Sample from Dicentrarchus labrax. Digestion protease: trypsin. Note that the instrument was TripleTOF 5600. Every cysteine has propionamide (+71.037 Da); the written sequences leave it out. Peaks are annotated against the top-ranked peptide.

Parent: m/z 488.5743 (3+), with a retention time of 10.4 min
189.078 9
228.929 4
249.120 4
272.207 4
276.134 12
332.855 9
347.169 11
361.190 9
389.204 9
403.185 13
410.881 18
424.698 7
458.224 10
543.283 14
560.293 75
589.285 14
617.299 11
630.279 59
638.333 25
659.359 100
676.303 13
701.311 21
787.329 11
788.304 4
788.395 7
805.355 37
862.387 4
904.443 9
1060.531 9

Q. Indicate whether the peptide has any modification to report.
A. Negative.

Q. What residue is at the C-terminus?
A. Arginine, i.e. R.

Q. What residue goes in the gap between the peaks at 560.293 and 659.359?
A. The difference is 99.066, which corresponds to valine (V), residue mass 99.068.

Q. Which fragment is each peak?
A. b8(2+) (403.185), y4 (560.293), b6 (589.285), y11(2+) (638.333), y5 (659.359), b7 (676.303), b8-H2O (787.329), y6 (788.395), b8 (805.355), y9 (1060.531)

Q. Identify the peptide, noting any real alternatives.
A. GMSKANSEVAQWR (99%)

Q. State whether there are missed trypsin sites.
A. Missed sites: 1, after K4.

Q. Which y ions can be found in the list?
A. y4, y5, y6, y9 and y11.

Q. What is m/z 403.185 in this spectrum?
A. mz=403.185; ion=b8(2+); description=the first 8 residues (GMSKANSE), charge 2+